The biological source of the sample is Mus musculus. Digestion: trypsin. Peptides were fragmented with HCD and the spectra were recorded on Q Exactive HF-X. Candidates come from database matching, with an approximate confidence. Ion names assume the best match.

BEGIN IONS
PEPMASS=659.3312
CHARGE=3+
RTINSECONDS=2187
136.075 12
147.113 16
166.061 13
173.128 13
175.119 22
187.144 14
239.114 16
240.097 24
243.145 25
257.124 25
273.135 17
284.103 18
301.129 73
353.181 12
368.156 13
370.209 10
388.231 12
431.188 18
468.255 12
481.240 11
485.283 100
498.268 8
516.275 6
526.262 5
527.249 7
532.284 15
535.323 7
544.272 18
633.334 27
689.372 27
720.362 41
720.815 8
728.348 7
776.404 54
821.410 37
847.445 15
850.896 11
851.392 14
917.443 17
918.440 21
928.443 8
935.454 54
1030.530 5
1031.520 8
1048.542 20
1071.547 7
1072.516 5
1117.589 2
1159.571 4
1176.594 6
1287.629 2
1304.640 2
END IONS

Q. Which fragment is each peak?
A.
* 175.119 = y1
* 532.284 = y4
* 633.334 = y5
* 720.362 = y6
* 821.410 = y7
* 935.454 = y8
* 1048.542 = y9
* 1176.594 = y10
* 431.188 = b4
* 544.272 = b5
* 928.443 = b8
* 917.443 = y8-H2O
* 1030.530 = y9-H2O
* 1031.520 = y9-NH3
* 1159.571 = y10-NH3
* 1287.629 = y11-NH3
* 526.262 = b5-H2O
* 527.249 = b5-NH3
* 516.275 = a5
* 370.209 = int. QQL
* 498.268 = int. QQLQ

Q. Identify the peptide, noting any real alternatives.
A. SSQQLQQQLNTSTQQTR
Est. probability: 0.99

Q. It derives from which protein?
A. Ankyrin repeat domain-containing protein 11 (Ankrd11, E9Q4F7), residues 2372 to 2388.